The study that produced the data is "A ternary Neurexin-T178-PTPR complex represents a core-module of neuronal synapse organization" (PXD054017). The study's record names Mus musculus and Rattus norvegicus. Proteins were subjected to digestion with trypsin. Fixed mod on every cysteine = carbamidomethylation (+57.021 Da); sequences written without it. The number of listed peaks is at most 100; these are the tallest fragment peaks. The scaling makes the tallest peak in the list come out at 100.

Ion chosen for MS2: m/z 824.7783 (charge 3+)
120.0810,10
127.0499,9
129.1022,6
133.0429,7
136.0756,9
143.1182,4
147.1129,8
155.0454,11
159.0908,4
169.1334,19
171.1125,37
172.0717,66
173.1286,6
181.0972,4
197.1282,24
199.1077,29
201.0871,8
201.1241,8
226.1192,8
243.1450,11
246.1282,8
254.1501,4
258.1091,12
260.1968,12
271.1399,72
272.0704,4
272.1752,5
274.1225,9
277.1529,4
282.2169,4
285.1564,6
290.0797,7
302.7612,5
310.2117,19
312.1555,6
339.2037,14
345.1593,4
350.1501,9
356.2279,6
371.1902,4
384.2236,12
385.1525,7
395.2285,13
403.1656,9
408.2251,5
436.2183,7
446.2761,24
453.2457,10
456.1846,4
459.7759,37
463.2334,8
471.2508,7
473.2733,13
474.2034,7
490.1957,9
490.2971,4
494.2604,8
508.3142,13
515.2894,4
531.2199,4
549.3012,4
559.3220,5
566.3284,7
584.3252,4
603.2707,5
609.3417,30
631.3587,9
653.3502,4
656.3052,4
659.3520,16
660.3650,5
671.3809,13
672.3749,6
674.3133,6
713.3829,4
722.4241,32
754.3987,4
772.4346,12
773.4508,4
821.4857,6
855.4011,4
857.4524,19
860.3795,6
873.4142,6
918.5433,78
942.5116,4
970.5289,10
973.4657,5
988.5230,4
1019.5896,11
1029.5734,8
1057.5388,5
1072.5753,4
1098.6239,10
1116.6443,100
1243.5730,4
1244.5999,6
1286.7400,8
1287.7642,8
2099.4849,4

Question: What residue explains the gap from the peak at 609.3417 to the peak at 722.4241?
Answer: That is a gap of 113.0824, so it matches leucine or isoleucine (L/I) (residue mass 113.0841).

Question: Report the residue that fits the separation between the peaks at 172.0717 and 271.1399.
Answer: Gap of 99.0682 observed, consistent with residue mass 99.0684 for valine (V).

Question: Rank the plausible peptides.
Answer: GNVLSLECIAEGLPTPVIYWIK
P(correct): 99%

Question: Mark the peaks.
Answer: 147.1129 = y1, 260.1968 = y2, 446.2761 = y3, 609.3417 = y4, 722.4241 = y5, 821.4857 = y6, 918.5433 = y7, 459.7759 = y7²⁺, 1019.5896 = y8, 1116.6443 = y9, 1286.7400 = y11, 172.0717 = b2, 271.1399 = b3, 384.2236 = b4, 713.3829 = b7, 873.4142 = b8, 1057.5388 = b10, 129.1022 = y1-H2O, 155.0454 = b2-NH3, 453.2457 = b5-H2O, 566.3284 = b6-H2O, 855.4011 = b8-H2O, 243.1450 = a3, 356.2279 = a4, 143.1182 = GL-CO internal, 169.1334 = PV-CO internal, 171.1125 = GL internal, 173.1286 = LS-CO internal, 181.0972 = PT-H2O internal, 197.1282 = PV internal, 199.1077 = PT internal, 201.0871 = AE internal, 201.1241 = LS internal, 246.1282 = CI-CO internal, 258.1091 = AEG internal, 272.0704 = EC-H2O internal, 274.1225 = CI internal, 277.1529 = IY internal, 290.0797 = EC internal, 310.2117 = PVI internal, 345.1593 = CIA internal, 350.1501 = YW internal, 371.1902 = IAEG internal, 385.1525 = LEC-H2O internal, 395.2285 = PTPV internal, 403.1656 = LEC internal, 463.2334 = IYW internal, 473.2733 = PVIY internal, 474.2034 = ECIA internal, 490.1957 = SLEC internal, 508.3142 = PTPVI internal, 659.3520 = PVIYW internal, 671.3809 = PTPVIY internal, 772.4346 = PVIYWI internal, 133.0429 = imm(C(cam)), 136.0756 = imm(Y), 159.0908 = imm(W)

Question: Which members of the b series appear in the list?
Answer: b2, b3, b4, b7, b8 and b10.

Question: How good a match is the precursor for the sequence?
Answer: Using the theoretical m/z of 824.7784, one obtains an error of -0.1 ppm.

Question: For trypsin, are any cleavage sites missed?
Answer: No.

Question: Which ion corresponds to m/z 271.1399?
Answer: The peak at m/z 271.1399 is the ion b3, which here means the first 3 residues (GNV), charge 1+.